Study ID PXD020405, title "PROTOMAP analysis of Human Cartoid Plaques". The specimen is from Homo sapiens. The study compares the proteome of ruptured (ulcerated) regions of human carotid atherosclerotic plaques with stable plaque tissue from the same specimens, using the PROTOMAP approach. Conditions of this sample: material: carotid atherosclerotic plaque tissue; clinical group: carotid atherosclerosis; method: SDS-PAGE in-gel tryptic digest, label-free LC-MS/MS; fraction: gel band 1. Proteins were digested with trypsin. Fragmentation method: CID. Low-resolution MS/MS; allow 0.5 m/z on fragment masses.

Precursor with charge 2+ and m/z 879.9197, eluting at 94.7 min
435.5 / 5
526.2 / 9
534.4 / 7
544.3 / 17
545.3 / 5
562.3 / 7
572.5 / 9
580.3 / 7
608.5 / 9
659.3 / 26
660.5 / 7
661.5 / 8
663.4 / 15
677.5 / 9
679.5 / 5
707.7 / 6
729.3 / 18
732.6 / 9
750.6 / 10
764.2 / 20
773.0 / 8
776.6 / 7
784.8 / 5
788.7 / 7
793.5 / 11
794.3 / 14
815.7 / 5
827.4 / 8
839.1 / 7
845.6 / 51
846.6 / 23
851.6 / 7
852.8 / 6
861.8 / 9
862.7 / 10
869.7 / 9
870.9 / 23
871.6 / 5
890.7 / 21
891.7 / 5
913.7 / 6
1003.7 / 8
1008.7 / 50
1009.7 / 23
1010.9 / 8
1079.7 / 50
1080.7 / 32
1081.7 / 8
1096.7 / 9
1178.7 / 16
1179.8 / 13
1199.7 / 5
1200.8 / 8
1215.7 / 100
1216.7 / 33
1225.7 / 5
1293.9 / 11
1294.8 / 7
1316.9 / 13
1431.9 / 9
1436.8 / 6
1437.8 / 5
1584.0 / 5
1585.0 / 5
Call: VDIDTPDINIEGSE[+57.0215]GK [0.65]
Annotated peaks: b5-H2O+ = 526.2 | y5+ = 534.4 | b5+ = 544.3 | b5+ isotope = 545.3 | y11++ = 608.5 | y6+ = 663.4 | y14-H2O++ = 764.2 | y14++ = 773.0 | y7+ = 776.6 | b8-H2O+ = 851.6 | b8+ = 869.7 | parent-H2O++ = 870.9 | y8+ = 890.7 | y8+ isotope = 891.7 | y9+ = 1003.7 | b10-NH3+ = 1079.7 | b10-NH3+ isotope = 1080.7 | b10+ = 1096.7 | y11+ = 1215.7 | y11+ isotope = 1216.7 | b11+ = 1225.7 | y12+ = 1316.9 | y13+ = 1431.9